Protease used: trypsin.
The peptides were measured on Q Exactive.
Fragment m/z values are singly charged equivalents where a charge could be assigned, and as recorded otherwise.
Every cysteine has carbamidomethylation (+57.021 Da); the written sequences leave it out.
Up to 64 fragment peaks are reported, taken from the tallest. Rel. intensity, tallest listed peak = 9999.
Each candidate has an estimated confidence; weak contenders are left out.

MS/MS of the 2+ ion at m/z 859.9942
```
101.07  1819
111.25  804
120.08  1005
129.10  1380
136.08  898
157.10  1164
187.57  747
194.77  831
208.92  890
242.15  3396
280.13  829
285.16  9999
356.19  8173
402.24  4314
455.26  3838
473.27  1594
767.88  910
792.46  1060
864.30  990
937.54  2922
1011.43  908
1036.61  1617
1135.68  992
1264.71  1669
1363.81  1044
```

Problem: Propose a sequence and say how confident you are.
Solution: (carb)-LQAVEVVITHLAPGTK
Certainty: high
Alternative assignments: none found

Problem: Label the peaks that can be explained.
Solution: 402.24 y4+, 473.27 y5+, 937.54 y9+, 1036.61 y10+, 1135.68 y11+, 1264.71 y12+, 1363.81 y13+, 157.10 b1+, 285.16 b2+, 356.19 b3+, 455.26 b4+, 129.10 a1+, 101.07 imm. Q

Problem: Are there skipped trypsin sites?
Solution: Zero missed sites.

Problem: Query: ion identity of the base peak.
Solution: The identity of the m/z 285.16 peak is b2+: the first 2 residues (LQ), charge 1+.